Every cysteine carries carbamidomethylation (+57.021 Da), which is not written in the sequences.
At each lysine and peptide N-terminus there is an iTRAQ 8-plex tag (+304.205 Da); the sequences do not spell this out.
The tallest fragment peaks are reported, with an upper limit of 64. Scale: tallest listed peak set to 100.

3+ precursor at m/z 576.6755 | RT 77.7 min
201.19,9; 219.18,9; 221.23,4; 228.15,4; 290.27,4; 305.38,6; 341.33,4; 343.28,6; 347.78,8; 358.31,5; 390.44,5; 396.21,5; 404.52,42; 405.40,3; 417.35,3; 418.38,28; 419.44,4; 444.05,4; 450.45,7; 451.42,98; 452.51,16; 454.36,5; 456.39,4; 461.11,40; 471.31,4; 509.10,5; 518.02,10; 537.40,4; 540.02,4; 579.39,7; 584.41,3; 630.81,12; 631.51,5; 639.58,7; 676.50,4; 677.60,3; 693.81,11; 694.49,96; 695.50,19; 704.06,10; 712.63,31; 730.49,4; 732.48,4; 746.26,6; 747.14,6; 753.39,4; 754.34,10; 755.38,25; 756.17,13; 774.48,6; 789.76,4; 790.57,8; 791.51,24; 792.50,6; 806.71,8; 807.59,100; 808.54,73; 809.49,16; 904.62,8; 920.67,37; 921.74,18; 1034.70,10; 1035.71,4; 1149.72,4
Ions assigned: y1 +K = 451.42, y2 +Q = 579.39, y2^2 = 290.27, b1 +L = 418.38, b4 +FEI = 807.59, b4^2 = 404.52, b5 +L = 920.67, b5^2 = 461.11, b7 +ND = 1149.72, b8^2 +Q = 639.58, y4-17 = 791.51, y5-17 = 904.62, a1 = 390.44, a2 = 537.40, y6^2 or b6^2 = 518.02, y3 or b3 = 694.49, y6 or b6 = 1034.70, b1 isotope = 419.44, y1 isotope = 452.51, y4-17 isotope = 792.50, b5 isotope = 921.74
ID: LFEILNDQK (99%)
Elemental formula: C65[13C]14H130N18[15N]2O22
Theoretical neutral mass: 1727.0079 Da
Error: -1.9 ppm
Matched intensity: 59%
Bond coverage: 5 of 8
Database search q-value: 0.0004
Protein match: Probable ATP-dependent RNA helicase DDX59 (Ddx59, Q66HG7)

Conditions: Derived from Rattus rattus. Conditions of this sample: material: INS-1E insulinoma cells; strain: INS-1E. The protein sample was treated with trypsin for digestion. The instrument was LTQ Orbitrap Velos, and the fragmentation method was CID. Low-resolution MS/MS; allow 0.5 m/z on fragment masses.